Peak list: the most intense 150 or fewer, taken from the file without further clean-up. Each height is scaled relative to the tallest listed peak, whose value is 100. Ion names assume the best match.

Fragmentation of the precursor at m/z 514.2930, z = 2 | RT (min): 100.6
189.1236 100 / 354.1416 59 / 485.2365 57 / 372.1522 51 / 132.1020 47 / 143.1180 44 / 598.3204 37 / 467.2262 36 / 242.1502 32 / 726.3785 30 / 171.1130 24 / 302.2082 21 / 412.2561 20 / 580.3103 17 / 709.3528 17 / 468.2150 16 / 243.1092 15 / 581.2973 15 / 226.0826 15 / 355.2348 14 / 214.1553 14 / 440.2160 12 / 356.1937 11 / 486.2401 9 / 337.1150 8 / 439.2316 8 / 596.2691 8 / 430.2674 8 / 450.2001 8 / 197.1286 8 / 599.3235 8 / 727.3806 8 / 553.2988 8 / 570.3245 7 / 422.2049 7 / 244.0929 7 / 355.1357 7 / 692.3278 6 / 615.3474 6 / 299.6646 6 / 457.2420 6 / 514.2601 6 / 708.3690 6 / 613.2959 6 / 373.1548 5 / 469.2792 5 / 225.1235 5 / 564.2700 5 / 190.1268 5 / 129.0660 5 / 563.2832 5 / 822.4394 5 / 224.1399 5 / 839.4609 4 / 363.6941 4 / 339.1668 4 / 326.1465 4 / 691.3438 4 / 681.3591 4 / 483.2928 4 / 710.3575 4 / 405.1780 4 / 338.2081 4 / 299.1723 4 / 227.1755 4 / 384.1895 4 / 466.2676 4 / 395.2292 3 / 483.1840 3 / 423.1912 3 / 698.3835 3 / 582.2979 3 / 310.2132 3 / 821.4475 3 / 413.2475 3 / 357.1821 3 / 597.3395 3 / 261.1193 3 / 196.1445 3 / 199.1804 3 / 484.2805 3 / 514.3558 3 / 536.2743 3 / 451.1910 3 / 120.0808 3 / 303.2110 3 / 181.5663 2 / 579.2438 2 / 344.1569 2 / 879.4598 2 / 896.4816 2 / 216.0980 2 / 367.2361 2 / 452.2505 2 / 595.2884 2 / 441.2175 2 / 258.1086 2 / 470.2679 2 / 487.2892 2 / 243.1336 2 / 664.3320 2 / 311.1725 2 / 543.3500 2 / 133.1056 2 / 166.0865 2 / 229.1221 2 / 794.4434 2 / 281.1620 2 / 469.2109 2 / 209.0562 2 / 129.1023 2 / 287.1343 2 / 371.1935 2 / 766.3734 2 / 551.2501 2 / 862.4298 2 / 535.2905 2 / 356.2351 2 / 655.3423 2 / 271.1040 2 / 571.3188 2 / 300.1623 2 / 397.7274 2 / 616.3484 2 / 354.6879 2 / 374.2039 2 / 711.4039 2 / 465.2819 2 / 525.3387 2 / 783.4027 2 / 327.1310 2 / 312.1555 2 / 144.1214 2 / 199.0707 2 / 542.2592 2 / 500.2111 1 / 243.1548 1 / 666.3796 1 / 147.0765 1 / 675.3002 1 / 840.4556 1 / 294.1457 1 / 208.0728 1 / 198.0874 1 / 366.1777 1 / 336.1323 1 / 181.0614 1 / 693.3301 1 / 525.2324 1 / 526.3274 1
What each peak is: 132.1020 [y1 +L]; 189.1236 [y2 +G]; 302.2082 [y3 +I]; 430.2674 [y4 +Q]; 543.3500 [y5 +L]; 244.0929 [b2 +EN]; 372.1522 [b3 +Q]; 485.2365 [b4 +L]; 598.3204 [b5 +L]; 726.3785 [b6 +Q]; 839.4609 [b7 +I]; 896.4816 [b8 +G]; 171.1130 [y2-H2O]; 412.2561 [y4-H2O]; 526.3274 [y5-NH3]; 226.0826 [b2-H2O]; 354.1416 [b3-H2O]; 467.2262 [b4-H2O]; 580.3103 [b5-H2O]; 581.2973 [b5-NH3]; 708.3690 [b6-H2O]; 709.3528 [b6-NH3]; 821.4475 [b7-H2O]; 822.4394 [b7-NH3]; 879.4598 [b8-NH3]; 216.0980 [a2]; 344.1569 [a3]; 457.2420 [a4]; 570.3245 [a5]; 698.3835 [a6]; 199.1804 [int. LL-CO]; 214.1553 [int. QL-CO]; 227.1755 [int. LL]; 242.1502 [int. QL]; 243.1092 [int. NQ]; 299.1723 [int. QIG]; 355.2348 [int. QLL]; 356.1937 [int. NQL]; 469.2792 [int. NQLL]; 483.2928 [int. QLLQ]; 133.1056 [y1 iso1]; 190.1268 [y2 iso1]; 243.1548 [int. QL iso1]; 303.2110 [y3 iso1]; 356.2351 [int. QLL iso1]; 373.1548 [b3 iso1]; 486.2401 [b4 iso1]; 582.2979 [b5-NH3 iso1]; 599.3235 [b5 iso1]; 710.3575 [b6-NH3 iso1]; 727.3806 [b6 iso1]
Candidate sequences:
1. ENQLLQIGL - high
PTMs: none
Molecular formula: C45H78N12O15
Precursor error: +0.5 ppm
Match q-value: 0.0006
Source protein: AP-2 complex subunit alpha-2 (AP2A2, O94973)
Position in protein: 719-727
Protein's organism: Homo sapiens
Residues the ladder does not order: E1-N2

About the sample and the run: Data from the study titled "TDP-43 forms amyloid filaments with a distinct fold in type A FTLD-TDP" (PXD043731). The sample under study is from Homo sapiens. Protease: chymotrypsin. Instrument = Orbitrap Eclipse; fragmentation = HCD.